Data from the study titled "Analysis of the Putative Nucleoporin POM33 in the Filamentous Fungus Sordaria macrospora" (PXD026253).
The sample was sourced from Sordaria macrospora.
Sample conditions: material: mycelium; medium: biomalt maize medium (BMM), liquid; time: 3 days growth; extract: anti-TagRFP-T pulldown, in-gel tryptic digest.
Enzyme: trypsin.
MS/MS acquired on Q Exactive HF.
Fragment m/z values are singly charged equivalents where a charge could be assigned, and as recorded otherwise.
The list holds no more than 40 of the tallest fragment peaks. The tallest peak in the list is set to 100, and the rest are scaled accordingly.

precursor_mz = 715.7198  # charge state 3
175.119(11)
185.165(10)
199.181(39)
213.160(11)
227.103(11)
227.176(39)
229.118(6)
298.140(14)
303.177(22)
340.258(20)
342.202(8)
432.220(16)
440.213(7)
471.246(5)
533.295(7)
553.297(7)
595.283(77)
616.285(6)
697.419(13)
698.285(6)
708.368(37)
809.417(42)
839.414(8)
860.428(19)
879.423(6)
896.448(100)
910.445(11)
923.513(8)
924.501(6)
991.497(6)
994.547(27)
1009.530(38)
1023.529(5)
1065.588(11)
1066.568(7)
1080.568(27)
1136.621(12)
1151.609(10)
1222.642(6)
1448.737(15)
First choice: LILVEEPEAAALSTLYEQR
Confidence: 99%
Next best: none found
Formula: C96H157N23O32 | Precursor mass error: +0.5 ppm | Bond coverage: 14 of 18 | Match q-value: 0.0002 | From protein: Actin-like ATPase domain-containing protein (SMACR_05288, A0A8S8ZKZ6) | Organism: Sordaria macrospora | Measured neutral mass: 2144.138 Da | Residues the ladder does not order: V4-E6, P7-E8
Fragment ions:
y(7)	896.448
y(4)	595.283
y(6)	809.417
b(2)	227.176
a(2)	199.181
y(8)	1009.530
y(5)	708.368
b(9)	994.547
y(9)	1080.568
y(2)	303.177
b(3)	340.258
y(3)	432.220
y(13)	1448.737
int PEA	298.140
b(6)	697.419
b(11)	1136.621
y(1)	175.119
int EP	227.103
int LV	213.160
b(10)	1065.588
int LV-CO	185.165
y(10)	1151.609
int LVE	342.202
b(8)	923.513
y(7)-NH3^2+	440.213
int PEAAAL	553.297
y(7)-NH3	879.423
y(11)	1222.642
int VE	229.118
int LVEE	471.246